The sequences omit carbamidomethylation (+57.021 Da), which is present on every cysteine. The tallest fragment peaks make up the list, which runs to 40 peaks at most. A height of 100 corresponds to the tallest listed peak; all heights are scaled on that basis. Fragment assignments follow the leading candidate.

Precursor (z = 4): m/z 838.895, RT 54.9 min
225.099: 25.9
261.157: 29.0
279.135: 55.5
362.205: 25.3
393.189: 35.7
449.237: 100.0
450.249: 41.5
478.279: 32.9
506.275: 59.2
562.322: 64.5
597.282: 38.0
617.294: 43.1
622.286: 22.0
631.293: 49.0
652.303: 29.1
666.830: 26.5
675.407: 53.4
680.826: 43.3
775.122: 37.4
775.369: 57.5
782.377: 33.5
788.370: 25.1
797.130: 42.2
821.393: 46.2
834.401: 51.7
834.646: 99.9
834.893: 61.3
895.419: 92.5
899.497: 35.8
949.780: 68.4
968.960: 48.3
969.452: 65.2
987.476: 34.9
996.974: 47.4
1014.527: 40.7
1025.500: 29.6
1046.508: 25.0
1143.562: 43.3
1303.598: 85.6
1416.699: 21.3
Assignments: 261.157: y3 +GGK | 362.205: y4 +T | 449.237: y5 +S | 562.322: y6 +I | 675.407: y7 +L | 899.497: y9 +SH | 450.249: y9^2 | 1014.527: y10 +D | 1143.562: y11 +E | 1303.598: y12 +C | 652.303: y12^2 | 782.377: y14^2 +FL | 996.974: y18^2 | 1046.508: y19^2 +V | 949.780: y26^3 | 987.476: y27^3 +I | 775.122: y28^4 +H | 393.189: b4 | 506.275: b5 +I | 631.293: b12^2 | 680.826: b13^2 +V | 788.370: b15^2 +TN | 895.419: b17^2 +VD | 597.282: b17^3 | 968.960: b18^2 +F | 1025.500: b19^2 +L | 622.286: b12-18^2 | 478.279: a5 | 834.401: precursor-18^4 | 834.646: precursor-17^4 | 225.099: int. SH | 775.369: y28^4 M+1 | 834.893: precursor-17^4 M+1
Proposed sequence: APSHIYSGHSSHVTNVDFLCEDSHLISTGGK (high)
Mods: only the fixed ones
Elemental formula: C144H218N42O49S
Calculated monoisotopic mass: 3351.5579 Da
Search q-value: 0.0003
Observed mass: 3351.551 Da

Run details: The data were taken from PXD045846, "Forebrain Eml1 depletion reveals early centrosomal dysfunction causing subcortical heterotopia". The biological material was derived from Mus musculus. Sample conditions: strain: Neuro2A; material: cells; genotype: BioID-EML1 T243A mutant; treatment: biotin; dose: 0.05 mM; extract: streptavidin pull-down of biotinylated proteins. Proteins were proteolysed with trypsin. The spectra come from Q Exactive, and fragmentation was by HCD.